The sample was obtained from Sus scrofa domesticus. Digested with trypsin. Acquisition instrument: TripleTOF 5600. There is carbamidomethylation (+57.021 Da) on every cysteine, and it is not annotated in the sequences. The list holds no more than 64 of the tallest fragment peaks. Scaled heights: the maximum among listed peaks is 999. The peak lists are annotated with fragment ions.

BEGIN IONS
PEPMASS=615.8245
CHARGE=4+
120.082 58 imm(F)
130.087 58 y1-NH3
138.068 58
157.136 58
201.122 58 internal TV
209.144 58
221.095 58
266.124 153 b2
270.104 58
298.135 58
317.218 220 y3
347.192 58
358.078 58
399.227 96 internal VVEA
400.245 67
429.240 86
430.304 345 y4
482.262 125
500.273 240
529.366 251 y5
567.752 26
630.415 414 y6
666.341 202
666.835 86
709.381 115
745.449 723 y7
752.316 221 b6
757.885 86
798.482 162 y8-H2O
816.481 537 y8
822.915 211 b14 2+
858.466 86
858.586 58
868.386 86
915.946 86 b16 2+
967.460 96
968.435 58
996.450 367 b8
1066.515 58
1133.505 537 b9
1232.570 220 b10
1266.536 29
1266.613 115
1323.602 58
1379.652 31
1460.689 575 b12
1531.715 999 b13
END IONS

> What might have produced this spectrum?
- HQVEEEPFHVVEALADTVLAVK (0.99)

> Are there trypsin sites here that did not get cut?
Missed sites: 0.

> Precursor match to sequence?
With a calculated m/z of 615.8247, the error comes to -0.3 ppm.

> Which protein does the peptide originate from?
Polycystin family receptor for egg jelly (A0A8D0Z542), residues 820 to 841; number of other genes with the same peptide: 8.

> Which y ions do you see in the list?
y3, y4, y5, y6, y7 and y8.